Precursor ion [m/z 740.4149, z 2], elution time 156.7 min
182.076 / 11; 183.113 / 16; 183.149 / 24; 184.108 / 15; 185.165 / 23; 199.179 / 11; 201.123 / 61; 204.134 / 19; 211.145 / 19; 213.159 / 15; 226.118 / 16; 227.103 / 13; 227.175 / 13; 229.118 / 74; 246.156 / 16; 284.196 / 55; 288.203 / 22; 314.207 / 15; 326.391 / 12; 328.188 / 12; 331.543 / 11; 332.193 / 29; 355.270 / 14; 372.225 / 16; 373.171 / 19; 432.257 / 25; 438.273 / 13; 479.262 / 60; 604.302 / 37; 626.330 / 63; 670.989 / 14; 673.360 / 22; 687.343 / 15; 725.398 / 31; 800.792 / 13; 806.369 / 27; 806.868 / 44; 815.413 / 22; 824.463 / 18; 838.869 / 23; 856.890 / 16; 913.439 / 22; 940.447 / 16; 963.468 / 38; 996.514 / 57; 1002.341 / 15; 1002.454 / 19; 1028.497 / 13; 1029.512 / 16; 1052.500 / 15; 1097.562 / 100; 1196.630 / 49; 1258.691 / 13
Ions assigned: 204.134 -> y2, 284.196 -> b3, 314.207 -> int IVT, 332.193 -> y4, 373.171 -> int VTGD, 479.262 -> y5, 626.330 -> y6, 725.398 -> y7, 824.463 -> y8, 996.514 -> y10, 1097.562 -> y11, 1196.630 -> y12, 1258.691 -> b13-H2O
Possible sequences:
1. LGIVTGDVVFFGAGK (high, 99%)
PTMs: none
Precursor mass error: +1.3 ppm
Intensity explained: 39%
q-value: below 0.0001
Protein match: Aspartate--tRNA(Asp/Asn) ligase (aspS, Q8KCT7)
Species: Chlorobaculum tepidum
Order not shown by the fragments: L1-I3, G6-D7, G12-A13, G14-K15

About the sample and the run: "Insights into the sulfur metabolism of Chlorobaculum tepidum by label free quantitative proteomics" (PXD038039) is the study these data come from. Biological source: Chlorobaculum tepidum TLS. Sample details: material: whole cell lysate; time: 40 hours post incubation. Digest: trypsin. Spectra were acquired by HCD fragmentation.